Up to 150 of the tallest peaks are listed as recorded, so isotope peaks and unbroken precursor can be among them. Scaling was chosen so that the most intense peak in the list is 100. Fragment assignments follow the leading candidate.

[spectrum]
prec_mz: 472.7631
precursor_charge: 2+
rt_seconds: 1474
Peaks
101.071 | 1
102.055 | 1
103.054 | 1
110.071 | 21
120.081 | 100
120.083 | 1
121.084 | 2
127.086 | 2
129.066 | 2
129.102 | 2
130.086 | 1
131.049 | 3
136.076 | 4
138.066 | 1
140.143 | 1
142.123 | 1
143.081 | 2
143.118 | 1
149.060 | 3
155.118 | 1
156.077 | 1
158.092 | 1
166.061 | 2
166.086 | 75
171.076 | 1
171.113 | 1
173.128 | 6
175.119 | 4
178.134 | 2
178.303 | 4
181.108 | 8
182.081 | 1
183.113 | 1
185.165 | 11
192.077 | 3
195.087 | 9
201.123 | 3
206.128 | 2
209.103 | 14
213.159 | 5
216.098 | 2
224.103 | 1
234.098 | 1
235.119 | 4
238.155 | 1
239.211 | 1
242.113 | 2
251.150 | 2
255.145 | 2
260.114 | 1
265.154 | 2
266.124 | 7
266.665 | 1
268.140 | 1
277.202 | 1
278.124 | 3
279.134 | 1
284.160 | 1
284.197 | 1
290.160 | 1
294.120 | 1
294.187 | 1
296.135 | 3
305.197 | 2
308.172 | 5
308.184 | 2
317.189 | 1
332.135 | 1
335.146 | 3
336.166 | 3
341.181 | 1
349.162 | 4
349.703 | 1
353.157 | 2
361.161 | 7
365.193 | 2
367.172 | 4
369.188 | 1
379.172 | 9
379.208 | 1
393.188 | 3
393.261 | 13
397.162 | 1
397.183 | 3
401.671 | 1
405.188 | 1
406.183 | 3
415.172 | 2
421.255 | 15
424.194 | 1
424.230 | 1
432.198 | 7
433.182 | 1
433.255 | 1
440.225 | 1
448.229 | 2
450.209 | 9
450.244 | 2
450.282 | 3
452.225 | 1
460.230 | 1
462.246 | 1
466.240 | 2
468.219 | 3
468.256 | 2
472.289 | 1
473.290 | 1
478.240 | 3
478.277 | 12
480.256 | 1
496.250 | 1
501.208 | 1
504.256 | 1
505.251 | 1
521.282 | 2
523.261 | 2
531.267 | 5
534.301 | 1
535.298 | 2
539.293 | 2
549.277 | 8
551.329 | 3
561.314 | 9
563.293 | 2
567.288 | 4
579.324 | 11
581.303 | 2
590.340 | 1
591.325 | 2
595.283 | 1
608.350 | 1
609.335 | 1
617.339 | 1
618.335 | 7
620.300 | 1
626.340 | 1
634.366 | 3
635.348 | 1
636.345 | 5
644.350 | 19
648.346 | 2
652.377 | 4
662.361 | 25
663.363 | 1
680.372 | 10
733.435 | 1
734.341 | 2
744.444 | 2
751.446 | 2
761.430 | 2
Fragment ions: y1 +F at 166.086 | y2 +V at 265.154 | b2 +LV at 213.159 | b3 +A at 284.197 | b4 +H at 421.255 | b5 +G at 478.277 | b6 +T at 579.324 | b7 +T at 680.372 | b6-18 at 561.314 | b7-18 at 662.361 | b8-18 at 761.430 | a2 at 185.165 | a4 at 393.261 | a5 at 450.282 | a6 at 551.329 | a7 at 652.377 | int VA-28 at 143.118 | int VA at 171.113 | int TV-28 at 173.128 | int AH-28 at 181.108 | int TV-18 at 183.113 | int HG at 195.087 | int TV at 201.123 | int AH at 209.103 | int AHG at 266.124 | int HGT-18 at 278.124 | int HGT at 296.135 | int VAH at 308.172 | int VAHG at 365.193 | int AHGT at 367.172 | int HGTT at 397.183 | imm H at 110.071 | imm F at 120.081 | imm F iso1 at 121.084 | b7-18 iso1 at 663.363
Match: LVAHGTTVF (confidence 99%)
Molecular formula: C44H69N11O12
Matched intensity: 61%
Bonds covered: 7 of 8
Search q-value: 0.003
Protein: Globin domain-containing protein (O3P69_006682, A0AAW0U537)
Position in protein: 101-109
Organism: Scylla paramamosain

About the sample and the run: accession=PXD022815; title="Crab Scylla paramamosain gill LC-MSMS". The sample derives from Scylla paramamosain. The enzyme used for digestion was trypsin. The spectra come from Orbitrap Fusion Lumos, and fragmentation was by HCD.